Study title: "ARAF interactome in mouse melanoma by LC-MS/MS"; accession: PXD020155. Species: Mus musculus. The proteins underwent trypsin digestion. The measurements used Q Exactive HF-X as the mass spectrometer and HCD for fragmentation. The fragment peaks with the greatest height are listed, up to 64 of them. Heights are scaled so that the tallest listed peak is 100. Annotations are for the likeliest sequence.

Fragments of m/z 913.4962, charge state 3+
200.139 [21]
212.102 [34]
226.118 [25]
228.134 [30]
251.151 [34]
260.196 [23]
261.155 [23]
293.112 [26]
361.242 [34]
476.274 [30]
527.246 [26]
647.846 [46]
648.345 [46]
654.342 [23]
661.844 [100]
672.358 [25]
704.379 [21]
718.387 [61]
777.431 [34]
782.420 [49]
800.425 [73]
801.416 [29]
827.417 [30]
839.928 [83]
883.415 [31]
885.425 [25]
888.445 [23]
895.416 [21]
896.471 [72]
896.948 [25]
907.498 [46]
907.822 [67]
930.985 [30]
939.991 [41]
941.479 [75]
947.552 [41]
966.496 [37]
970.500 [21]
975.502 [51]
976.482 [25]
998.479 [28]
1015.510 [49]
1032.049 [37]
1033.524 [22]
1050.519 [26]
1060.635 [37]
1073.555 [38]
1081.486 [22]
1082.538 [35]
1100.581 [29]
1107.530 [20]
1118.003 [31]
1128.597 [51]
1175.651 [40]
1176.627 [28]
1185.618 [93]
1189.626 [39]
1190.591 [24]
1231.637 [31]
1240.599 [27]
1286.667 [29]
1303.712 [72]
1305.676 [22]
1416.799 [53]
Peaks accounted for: 661.84 [b12²⁺]; 1185.62 [b11]; 839.93 [b15²⁺]; 800.43 [b7]; 896.47 [b16²⁺]; 1303.71 [y12]; 907.82 [precursor-NH3³⁺]; 718.39 [b13²⁺]; 1416.80 [y13]; 1128.60 [b10]; 975.50 [b18²⁺]; 782.42 [b14²⁺]; 1015.51 [b9]; 907.50 [precursor-H2O³⁺]; 947.55 [y9]; 939.99 [b17²⁺]; 1175.65 [y11]; 1189.63 [b22²⁺]; 1073.56 [b20-H2O²⁺]; 1032.05 [b19²⁺]; 1060.64 [y10]; 966.50 [b18-H2O²⁺]; 361.24 [y3]; 777.43 [y14²⁺]; 251.15 [int(HL)]; 1231.64 [b23-NH3²⁺]; 930.99 [b17-H2O²⁺]; 476.27 [y4]; 1286.67 [y12-NH3]; 998.48 [b9-NH3]; 260.20 [y2]; 1305.68 [b12-NH3]
Peptide: RSLQSLDSQIGHLQDLSALTVDTLK
Certainty: 0.99
Modifications: none | Molecular formula: C117H200N34O41 | Calculated mass: 2737.4610 Da | Mass error: +2.1 ppm | Share of listed intensity explained: 63% | Backbone bonds with an ion: 15 of 24 | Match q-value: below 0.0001 | Stretches of unproven order: R1-D7, S8-Q9, T20-V21, L24-K25